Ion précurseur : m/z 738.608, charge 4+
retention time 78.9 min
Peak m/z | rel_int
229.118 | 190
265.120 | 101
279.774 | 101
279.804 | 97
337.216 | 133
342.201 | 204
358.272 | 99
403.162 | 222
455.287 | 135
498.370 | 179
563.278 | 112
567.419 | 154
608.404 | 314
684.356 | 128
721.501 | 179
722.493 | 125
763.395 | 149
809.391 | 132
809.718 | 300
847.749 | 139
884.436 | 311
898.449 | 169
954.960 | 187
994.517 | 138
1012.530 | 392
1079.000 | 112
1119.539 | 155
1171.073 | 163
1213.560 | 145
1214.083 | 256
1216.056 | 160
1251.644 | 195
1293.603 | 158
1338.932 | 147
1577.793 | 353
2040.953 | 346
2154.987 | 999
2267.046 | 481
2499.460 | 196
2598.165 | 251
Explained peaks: 563.278 is y5; 763.395 is y7 +SI; 954.960 is y16(2+); 2154.987 is y18 +DM; 1213.560 is y21(2+) +SAI; 809.391 is y21(3+); 229.118 is b2 +DL; 684.356 is b7
Sequence: DLPSLSAIDMNSMIKDRWDSISEAEK
Est. probability: 0.90
Runners-up: n/a
Mods: none; Molecular formula: C125H203N33O45S2; Calculated mass: 2950.4052 Da; Share of listed intensity explained: 24%; Bonds covered: 7 of 25; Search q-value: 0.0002; Source protein: Transcriptional regulator HMO1 (HMO1, Q59PR9); Residues: 113-138

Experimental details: Sample from Candida albicans. Experimental condition: strain: T0; genotype: wild type; material: cells; medium: YPD; time: exponential phase (OD 1.0-1.5). The digesting enzyme was trypsin. Acquisition instrument: Q Exactive.